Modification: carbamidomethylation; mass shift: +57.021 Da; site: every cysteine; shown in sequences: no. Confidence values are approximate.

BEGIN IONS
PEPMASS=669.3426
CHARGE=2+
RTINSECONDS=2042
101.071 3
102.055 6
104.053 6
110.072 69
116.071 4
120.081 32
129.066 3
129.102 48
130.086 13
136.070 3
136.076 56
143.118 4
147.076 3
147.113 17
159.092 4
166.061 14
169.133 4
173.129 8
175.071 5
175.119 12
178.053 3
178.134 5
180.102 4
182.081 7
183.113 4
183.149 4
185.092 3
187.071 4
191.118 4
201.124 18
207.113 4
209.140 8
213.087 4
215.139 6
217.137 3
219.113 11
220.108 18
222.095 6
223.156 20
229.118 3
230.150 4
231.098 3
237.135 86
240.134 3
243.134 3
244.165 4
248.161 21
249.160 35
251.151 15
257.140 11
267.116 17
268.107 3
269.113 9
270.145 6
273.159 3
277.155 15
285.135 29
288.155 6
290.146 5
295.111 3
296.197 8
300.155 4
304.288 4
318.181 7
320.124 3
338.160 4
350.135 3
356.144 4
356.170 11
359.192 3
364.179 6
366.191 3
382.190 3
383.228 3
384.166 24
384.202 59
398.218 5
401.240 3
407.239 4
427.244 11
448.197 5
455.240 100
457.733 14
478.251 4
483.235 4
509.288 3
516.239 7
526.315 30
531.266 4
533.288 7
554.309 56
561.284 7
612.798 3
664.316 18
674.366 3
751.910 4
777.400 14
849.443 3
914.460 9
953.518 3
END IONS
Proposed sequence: LYFHIGETETK
Probability correct: 99%
Molecular formula: C62H92N14O19
Precursor error: +3.2 ppm
Intensity explained: 43%
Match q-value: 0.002
Fragment assignments:
ion	m/z
internal FHIG	455.240
Imm-H	110.072
Imm-Y	136.076
y1-H2O	129.102
a2	249.160
Imm-F	120.081
y2	248.161
y6	664.316
y1	147.113
b2	277.155
y7	777.400
y8 2+	457.733
y1-NH3	130.086
y8	914.460
b4	561.284
a4	533.288
Imm-E	102.055
internal YFH	448.197
internal FHI	398.218
y2-H2O	230.150
y9 2+	531.266
y4	478.251
internal IGE	300.155
y3-H2O	359.192
b5	674.366
y10 2+	612.798

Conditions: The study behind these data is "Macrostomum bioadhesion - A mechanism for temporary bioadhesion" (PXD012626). The biological source of the sample is Macrostomum lignano. Sample details: strain: DV1. Proteins were cut into peptides with trypsin. The spectra come from Q Exactive, and fragmentation was by HCD.